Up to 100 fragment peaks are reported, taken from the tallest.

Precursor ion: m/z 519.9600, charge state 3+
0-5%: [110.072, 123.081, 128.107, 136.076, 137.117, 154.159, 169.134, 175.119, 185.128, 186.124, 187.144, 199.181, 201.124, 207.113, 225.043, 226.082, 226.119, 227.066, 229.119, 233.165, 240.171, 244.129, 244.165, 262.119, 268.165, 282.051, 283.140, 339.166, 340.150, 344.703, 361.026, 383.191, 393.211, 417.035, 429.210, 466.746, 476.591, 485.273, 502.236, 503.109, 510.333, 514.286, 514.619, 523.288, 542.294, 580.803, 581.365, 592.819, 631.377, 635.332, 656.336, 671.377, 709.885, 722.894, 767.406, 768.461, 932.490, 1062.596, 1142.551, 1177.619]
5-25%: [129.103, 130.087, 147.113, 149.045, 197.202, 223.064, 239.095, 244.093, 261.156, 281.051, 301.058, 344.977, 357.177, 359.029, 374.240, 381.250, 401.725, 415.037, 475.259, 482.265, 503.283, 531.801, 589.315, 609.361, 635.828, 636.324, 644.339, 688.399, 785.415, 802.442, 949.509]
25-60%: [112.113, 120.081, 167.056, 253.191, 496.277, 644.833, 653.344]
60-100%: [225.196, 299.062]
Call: [+26.0157]-LLQDLFNGKELNK (highly likely, 85%)
Modifications: an acetaldehyde adduct on the N-terminus | Calculated mass: 1556.8562 Da | Explained intensity: 62% | Backbone bonds with an ion: 12 of 12 | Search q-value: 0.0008 | From protein: Heat shock 70 kDa protein cognate 4 (Hsc70-4, P11147) | Taxon: Drosophila melanogaster | Measured neutral mass: 1556.858 Da | Order not fixed by the main ion series: none
Identified fragments: {"a1": 112.113, "imm. F": 120.081, "y1-H2O": 129.103, "y1-NH3": 130.087, "y1": 147.113, "internal GK": 186.124, "internal DL-CO": 201.124, "a2": 225.196, "internal DL": 229.119, "internal QD": 244.093, "y2-NH3": 244.129, "b2": 253.191, "y2": 261.156, "internal FN": 262.119, "y6(2+)": 344.703, "internal LQD": 357.177, "y3": 374.240, "b3": 381.250, "y7-NH3(2+)": 393.211, "y7(2+)": 401.725, "internal NGKE": 429.210, "y8-NH3(2+)": 466.746, "y8(2+)": 475.259, "y4-H2O": 485.273, "b4": 496.277, "y4": 503.283, "parent-NH3(3+)": 514.286, "parent-NH3(3+) isotope": 514.619, "y9-NH3(2+)": 523.288, "y9(2+)": 531.801, "y10-NH3(2+)": 580.803, "a5": 581.365, "y10(2+)": 589.315, "b10(2+)": 592.819, "b5": 609.361, "y5": 631.377, "y11-H2O(2+)": 644.339, "y11-NH3(2+)": 644.833, "y11(2+)": 653.344, "y6-NH3": 671.377, "y6": 688.399, "y12(2+)": 709.885, "y7-NH3": 785.415, "y7": 802.442, "y8-NH3": 932.490, "y8": 949.509, "y9": 1062.596, "y10": 1177.619}

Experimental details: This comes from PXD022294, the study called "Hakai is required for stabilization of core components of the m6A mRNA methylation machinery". The sample was sourced from Drosophila melanogaster. Experimental condition: strain: S2R+; material: cells; silac mix: Hakai knockdown (heavy) vs lacZ control knockdown (light), forward. The digesting enzyme was trypsin. How were the spectra acquired? On Q Exactive Plus, using HCD.